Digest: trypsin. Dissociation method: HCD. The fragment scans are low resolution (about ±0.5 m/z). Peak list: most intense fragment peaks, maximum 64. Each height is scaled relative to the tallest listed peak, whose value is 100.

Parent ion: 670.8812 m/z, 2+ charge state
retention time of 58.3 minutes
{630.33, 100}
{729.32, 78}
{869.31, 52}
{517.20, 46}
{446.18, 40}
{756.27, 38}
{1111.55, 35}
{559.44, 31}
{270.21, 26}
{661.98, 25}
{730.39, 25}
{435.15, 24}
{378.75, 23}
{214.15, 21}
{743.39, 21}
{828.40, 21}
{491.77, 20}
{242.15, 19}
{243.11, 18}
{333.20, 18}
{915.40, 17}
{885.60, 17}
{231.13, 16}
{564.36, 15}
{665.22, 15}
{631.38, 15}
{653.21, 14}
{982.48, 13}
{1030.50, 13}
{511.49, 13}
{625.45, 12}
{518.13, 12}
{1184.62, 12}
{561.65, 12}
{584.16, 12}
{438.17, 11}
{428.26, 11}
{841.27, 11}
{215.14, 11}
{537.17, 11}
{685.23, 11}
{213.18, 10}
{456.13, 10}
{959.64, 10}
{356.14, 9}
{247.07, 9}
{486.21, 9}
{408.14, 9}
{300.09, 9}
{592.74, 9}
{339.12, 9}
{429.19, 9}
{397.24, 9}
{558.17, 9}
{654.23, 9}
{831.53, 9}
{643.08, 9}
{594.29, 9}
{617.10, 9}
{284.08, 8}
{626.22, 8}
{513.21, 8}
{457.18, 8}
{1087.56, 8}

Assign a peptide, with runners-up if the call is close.
GVGPDSVVALLTGR, near certain

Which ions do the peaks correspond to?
{"y3 +TGR": 333.20, "y4 +L": 446.18, "y5 +L": 559.44, "y6 +A": 630.33, "y7 +V": 729.32, "y8 +V": 828.40, "y9 +S": 915.40, "y10 +D": 1030.50, "y11++ +P": 564.36, "y12 +G": 1184.62, "y12++": 592.74, "b6": 513.21, "y4-H2O": 428.26, "b5-H2O": 408.14, "b7-H2O": 594.29, "b3 or y2-H2O": 214.15, "prec-H2O++": 661.98, "y6 iso1": 631.38, "y7 iso1": 730.39}

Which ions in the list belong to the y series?
y3, y4, y5, y6, y7, y8, y9, y10, y11 and y12.

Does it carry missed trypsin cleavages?
None.

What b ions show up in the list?
b6.